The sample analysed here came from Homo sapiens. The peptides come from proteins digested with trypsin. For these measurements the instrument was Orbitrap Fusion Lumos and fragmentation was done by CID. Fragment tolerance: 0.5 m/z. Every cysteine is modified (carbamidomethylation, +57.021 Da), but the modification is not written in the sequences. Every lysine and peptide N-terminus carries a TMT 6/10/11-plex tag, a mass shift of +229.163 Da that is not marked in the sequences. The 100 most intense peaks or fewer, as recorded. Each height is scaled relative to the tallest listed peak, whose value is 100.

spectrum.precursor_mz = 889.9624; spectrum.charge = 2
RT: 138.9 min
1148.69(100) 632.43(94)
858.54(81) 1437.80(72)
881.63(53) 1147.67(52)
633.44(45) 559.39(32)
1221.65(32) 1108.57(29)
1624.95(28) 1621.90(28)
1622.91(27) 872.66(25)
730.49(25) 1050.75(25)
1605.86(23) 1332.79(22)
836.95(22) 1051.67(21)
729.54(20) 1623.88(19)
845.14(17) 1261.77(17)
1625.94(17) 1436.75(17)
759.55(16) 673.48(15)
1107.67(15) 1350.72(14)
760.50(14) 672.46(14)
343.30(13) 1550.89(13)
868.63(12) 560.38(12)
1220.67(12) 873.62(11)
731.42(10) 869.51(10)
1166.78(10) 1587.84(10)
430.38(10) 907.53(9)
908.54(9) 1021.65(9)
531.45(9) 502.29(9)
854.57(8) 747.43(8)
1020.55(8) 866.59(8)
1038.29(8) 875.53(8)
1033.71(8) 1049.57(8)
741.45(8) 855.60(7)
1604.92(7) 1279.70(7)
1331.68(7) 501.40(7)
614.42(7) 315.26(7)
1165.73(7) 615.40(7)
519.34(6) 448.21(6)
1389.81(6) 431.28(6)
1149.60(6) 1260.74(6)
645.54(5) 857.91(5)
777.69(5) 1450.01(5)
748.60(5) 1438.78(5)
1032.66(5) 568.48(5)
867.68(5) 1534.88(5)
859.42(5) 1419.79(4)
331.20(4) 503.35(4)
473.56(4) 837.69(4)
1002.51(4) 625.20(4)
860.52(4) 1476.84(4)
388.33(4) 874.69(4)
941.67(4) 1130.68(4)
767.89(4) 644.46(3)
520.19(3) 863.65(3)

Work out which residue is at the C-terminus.
It is arginine (R).

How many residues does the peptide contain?
Residue count: 14.

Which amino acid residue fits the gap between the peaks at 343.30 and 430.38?
The match is serine (S): gap 87.08, residue mass 87.03.

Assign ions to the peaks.
632.43 y(6) | 1147.67 b(8) | 633.44 y(6) isotope | 559.39 b(3) | 872.66 b(6) | 730.49 y(7)-17 | 1436.75 y(13) | 759.55 b(5) | 1107.67 y(10) | 672.46 b(4) | 343.30 b(1) | 560.38 b(3) isotope | 1220.67 y(11) | 873.62 b(6) isotope | 731.42 y(7)-17 isotope | 430.38 b(2) | 907.53 y(8) | 531.45 a(3) | 854.57 b(6)-18 | 747.43 y(7) | 1020.55 y(9) | 741.45 b(5)-18 | 1604.92 b(13) | 501.40 y(5)-18 | 614.42 y(6)-18 | 315.26 a(1) | 519.34 y(5) | 448.21 y(4) | 1260.74 b(9) | 748.60 y(7) isotope | 1032.66 b(7) | 1419.79 y(13)-17 | 1002.51 y(9)-18 | 644.46 a(4)

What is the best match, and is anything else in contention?
1) ISELSLCDLAGSER	0.99

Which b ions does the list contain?
b1, b2, b3, b4, b5, b6, b7, b8, b9 and b13.

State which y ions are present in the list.
y4, y5, y6, y7, y8, y9, y10, y11 and y13.

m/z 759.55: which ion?
The ion b(5) gives the peak at m/z 759.55; it corresponds to the first 5 residues (ISELS), charge 1+.